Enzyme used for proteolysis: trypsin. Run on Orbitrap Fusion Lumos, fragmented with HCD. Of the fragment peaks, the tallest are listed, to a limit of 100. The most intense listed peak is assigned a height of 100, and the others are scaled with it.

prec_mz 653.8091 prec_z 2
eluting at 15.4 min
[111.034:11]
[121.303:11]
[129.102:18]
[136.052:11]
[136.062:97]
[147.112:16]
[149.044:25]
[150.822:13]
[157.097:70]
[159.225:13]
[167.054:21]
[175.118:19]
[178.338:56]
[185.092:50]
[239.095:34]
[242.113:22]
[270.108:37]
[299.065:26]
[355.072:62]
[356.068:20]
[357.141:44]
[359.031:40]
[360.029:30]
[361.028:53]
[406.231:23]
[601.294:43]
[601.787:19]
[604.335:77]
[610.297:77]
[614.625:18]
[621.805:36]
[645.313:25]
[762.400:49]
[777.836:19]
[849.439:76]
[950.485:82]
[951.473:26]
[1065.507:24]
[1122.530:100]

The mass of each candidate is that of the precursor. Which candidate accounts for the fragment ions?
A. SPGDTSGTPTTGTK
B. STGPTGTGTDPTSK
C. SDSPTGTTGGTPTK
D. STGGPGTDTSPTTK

Best fit: A
Matching the b and y ions to the spectrum gives 12 for A, 2 for B, 3 for C and 2 for D.

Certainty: 0.99
Interpreted peaks: y(1)-H2O = 129.102, y(1) = 147.112, a(2) = 157.097, b(2) = 185.092, b(3) = 242.113, int(PGD) = 270.108, b(4) = 357.141, y(4) = 406.231, y(13)-H2O^2+ = 601.294, y(13)-NH3^2+ = 601.787, y(6) = 604.335, y(13)^2+ = 610.297, y(8) = 762.400, y(9) = 849.439, y(10) = 950.485, y(11) = 1065.507, y(12) = 1122.530